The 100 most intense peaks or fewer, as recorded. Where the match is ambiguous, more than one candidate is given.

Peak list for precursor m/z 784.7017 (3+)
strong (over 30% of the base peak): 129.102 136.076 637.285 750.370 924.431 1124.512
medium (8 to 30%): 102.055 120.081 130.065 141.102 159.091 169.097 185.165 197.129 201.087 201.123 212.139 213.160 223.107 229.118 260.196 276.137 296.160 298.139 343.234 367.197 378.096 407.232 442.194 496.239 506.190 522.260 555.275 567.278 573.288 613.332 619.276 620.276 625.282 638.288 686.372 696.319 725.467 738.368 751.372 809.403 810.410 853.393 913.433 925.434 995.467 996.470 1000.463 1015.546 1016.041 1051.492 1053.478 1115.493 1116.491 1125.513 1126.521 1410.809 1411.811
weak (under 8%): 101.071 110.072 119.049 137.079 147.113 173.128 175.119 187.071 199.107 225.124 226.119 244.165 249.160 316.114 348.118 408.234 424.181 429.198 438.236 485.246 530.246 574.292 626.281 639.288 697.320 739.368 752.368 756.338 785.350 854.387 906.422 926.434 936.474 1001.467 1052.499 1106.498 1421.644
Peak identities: 136.076 -> imm. Y | 637.285 -> y5 | 750.370 -> y6 | 1124.512 -> b11 | 924.431 -> b9 | 407.232 -> y3 | 573.288 -> y5-CH4SO | 995.467 -> b10 | 102.055 -> imm. E | 141.102 -> a2 | 1125.513 -> b11 M+1 | 696.319 -> b7 | 260.196 -> y2 | 809.403 -> b8 | 229.118 -> int(LD) | 638.288 -> y5 M+1 | 378.096 -> int(N[Deamidated]DM[Oxidation]) | 496.239 -> int(PPTAE) | 169.097 -> b2 | 925.434 -> b9 M+1 | 201.087 -> int(AE) | 686.372 -> y6-CH4SO | 996.470 -> b10 M+1 | 276.137 -> int(M[Oxidation]K) | 567.278 -> b6 | 367.197 -> b4 | 619.276 -> y5-H2O | 1115.493 -> y9 | 522.260 -> y4 | 751.372 -> y6 M+1 | 1000.463 -> y8 | 625.282 -> int(PPTAEE) | 810.410 -> b8 M+1 | 506.190 -> int(N[Deamidated]DM[Oxidation]K) | 913.433 -> y7 | 296.160 -> int(PPT) | 1051.492 -> y9-CH4SO | 201.123 -> int(LD-CO) | 1126.521 -> b11 M+2 | 343.234 -> y3-CH4SO | 1116.491 -> y9 M+1 | 316.114 -> int(DAE) | 697.320 -> b7 M+1 | 1421.644 -> b14-H2O | 137.079 -> imm. Y M+1 | 408.234 -> y3 M+1 | 187.071 -> int(DA) | 438.236 -> b5 | 1052.499 -> y9-CH4SO M+1 | 639.288 -> y5 M+2 | 1106.498 -> b11-H2O | 574.292 -> y5-CH4SO M+1 | 1001.467 -> y8 M+1 | 429.198 -> int(ELDA) | 199.107 -> int(PT) | 906.422 -> b9-H2O | 626.281 -> int(PPTAEE) M+1 | 926.434 -> b9 M+2
Match: APPTAEELDAELDSYIN[Deamidated]DM[Oxidation]KI (prob. 0.99)
Mods: deamidation on N17 and oxidation on M19
Chemical formula: C101H158N22O40S
Calculated mass: 2351.0726 Da
Precursor mass error: +4.5 ppm
Backbone bonds with an ion: 17 of 20
Source protein: LD24793p (Ref1, Q9V3E7)
Position in protein: 246-266
Protein's organism: Drosophila melanogaster
Precursor neutral mass: 2351.083 Da
Residues the ladder does not order: A1-P2, P3-T4, K20-I21

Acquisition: Species sampled: Drosophila melanogaster. The peptides come from proteins digested with trypsin. MS/MS on Q Exactive, fragmentation by HCD.